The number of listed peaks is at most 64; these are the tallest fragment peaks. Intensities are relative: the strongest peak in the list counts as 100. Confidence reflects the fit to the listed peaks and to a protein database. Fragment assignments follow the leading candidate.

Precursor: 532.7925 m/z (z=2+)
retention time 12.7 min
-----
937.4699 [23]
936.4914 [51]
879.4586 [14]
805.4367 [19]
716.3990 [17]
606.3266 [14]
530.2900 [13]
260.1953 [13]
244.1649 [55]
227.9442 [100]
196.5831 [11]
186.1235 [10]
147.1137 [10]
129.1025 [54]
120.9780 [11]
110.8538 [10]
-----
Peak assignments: 147.1137 is y(1), 244.1649 is y(2), 530.2900 is y(5), 716.3990 is y(7), 879.4586 is y(8), 936.4914 is y(9), 186.1235 is b(2), 606.3266 is b(6), 129.1025 is y(1)-H2O
Shortlist:
- KGYSVASQPK, 99%
Modifications: none | Error: +4.0 ppm | Backbone bonds with an ion: 7 of 9 | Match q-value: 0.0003 | Protein's organism: Heterocephalus glaber

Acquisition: Species in the dataset: Mus musculus and Heterocephalus glaber. Sample conditions: extract: in-gel tryptic digest. The digestion used trypsin. Precursors were fragmented using HCD; instrument: Orbitrap Exploris 480.